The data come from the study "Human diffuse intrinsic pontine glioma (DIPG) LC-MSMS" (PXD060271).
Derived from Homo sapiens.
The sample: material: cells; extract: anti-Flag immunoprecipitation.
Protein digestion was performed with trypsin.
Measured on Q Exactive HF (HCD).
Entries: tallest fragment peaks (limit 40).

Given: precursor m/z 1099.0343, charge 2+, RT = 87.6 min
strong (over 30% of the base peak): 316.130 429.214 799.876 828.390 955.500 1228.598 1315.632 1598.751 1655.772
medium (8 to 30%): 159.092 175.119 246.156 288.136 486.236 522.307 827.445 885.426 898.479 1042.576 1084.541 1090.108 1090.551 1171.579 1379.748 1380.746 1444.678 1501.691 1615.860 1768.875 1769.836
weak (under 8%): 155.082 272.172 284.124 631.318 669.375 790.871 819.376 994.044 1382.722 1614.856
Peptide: WELLGPGESGSEGAGTFYIAR (99%)
Modifications: none; Chemical formula: C99H145N25O32; Bonds covered: 17 of 20; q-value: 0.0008; Protein match: Helicase MOV-10 (MOV10, Q9HCE1); Protein positions: 216-236; Peptide ends: one end was not made by the enzyme; Order not fixed by the main ion series: W1-E2, G15-T16, Y18-I19
Ions assigned:
175.119  y1
246.156  y2
522.307  y4
669.375  y5
827.445  y7
898.479  y8
955.500  y9
1084.541  y10
1171.579  y11
1228.598  y12
1315.632  y13
1444.678  y14
1501.691  y15
1598.751  y16
799.876  y16 2+
1655.772  y17
828.390  y17 2+
1768.875  y18
316.130  b2
429.214  b3
790.871  y16-H2O 2+
819.376  y17-H2O 2+
288.136  a2
155.082  GP internal
284.124  PGE internal
159.092  imm W